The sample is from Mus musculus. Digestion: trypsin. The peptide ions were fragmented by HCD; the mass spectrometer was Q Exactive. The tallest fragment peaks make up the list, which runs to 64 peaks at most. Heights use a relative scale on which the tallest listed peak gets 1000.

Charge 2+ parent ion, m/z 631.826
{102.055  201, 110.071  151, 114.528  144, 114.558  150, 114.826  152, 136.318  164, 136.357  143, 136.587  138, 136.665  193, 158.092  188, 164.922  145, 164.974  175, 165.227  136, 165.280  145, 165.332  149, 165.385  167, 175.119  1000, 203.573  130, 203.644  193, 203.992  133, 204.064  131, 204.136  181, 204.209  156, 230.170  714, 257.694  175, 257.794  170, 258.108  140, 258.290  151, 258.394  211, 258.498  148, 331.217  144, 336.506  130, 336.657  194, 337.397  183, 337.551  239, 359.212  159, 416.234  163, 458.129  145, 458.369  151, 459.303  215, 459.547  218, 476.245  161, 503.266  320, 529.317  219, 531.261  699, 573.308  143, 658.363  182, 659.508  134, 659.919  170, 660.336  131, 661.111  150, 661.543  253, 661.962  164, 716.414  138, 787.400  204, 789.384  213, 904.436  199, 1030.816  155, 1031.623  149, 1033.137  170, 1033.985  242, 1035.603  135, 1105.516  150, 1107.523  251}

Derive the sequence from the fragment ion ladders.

Precursor at m/z 631.826 and 2+, hence neutral mass 1261.637 Da.

With water plus a proton (19.018) as the starting point, the y ladder from the C-terminus reads:
y1 175.119: +156.101 = R
y? 476.245: +301.126 = perhaps D + W (order unknown)
y? 904.436: +428.191 = a gap, left open
Taking the last y ion from MH+ leaves 358.21 = E with the terminal +229.16

b ladder from the N-terminus, baseline proton = 1.007:
b1 359.212: +358.205 = E with the terminal +229.16
b2 416.234: +57.022 = G
b3 529.317: +113.083 = L/I
b4 658.363: +129.046 = E
b5 787.400: +129.037 = E

Reading, N- to C-terminus: [TMT6plex]-EGLEE[gap 301.126]R (unresolved stretches are given as masses). Leu and Ile weigh the same, so both are written L.

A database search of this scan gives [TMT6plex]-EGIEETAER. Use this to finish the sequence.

- TAE: calculated 301.127, observed 301.126
Peptide mass: 1261.635 Da (calculated).

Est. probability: 99%
Interpreted peaks: 102.055 is imm(E) | 158.092 is y1-NH3+ | 175.119 is y1+ | 230.170 is whole tag | 331.217 is a1+ | 359.212 is b1+ | 416.234 is b2+ | 476.245 is y4+ | 529.317 is b3+ | 658.363 is b4+ | 787.400 is b5+ | 904.436 is y8+